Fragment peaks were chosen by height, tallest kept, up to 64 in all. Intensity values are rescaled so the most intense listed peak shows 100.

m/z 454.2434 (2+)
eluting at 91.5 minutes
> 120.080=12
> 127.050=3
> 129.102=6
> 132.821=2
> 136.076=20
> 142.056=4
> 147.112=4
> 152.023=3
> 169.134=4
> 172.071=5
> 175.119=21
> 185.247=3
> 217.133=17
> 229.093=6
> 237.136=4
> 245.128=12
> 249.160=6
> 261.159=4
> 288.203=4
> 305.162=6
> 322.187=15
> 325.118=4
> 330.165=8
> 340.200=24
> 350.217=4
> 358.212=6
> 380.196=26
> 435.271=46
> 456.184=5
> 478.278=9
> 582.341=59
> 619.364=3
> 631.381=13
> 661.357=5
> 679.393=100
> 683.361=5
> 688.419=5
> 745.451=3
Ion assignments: 120.080 = immonium F, 172.071 = internal-GN, 175.119 = y1, 217.133 = internal-PF-CO, 229.093 = b3, 245.128 = internal-PF, 261.159 = internal-FL, 305.162 = y2-NH3, 322.187 = y2, 340.200 = y5++, 358.212 = internal-PFL, 435.271 = y3, 456.184 = b5-NH3, 582.341 = y4, 679.393 = y5
Proposed sequence: GGNPFLFR
Assignment confidence: 99%
Modified residues: none
Formula: C43H62N12O10
Precursor error: +1.2 ppm
Intensity explained: 70%
Backbone bonds with an ion: 5 of 7
Protein: Protein Njmu-R1 (C17orf75, Q9HAS0)
Position in protein: 309-316
Taxon: Homo sapiens
Order not shown by the fragments: G1-N3

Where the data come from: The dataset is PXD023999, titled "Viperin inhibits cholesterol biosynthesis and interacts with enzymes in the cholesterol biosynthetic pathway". Species: Homo sapiens. Experimental condition: strain: HEK293T; material: cells; genotype: 3x-FLAG empty vector; treatment: anti-FLAG pull-down; extract: anti-FLAG immunoprecipitation. The proteins underwent trypsin digestion. Spectra were recorded on Orbitrap Fusion using HCD fragmentation.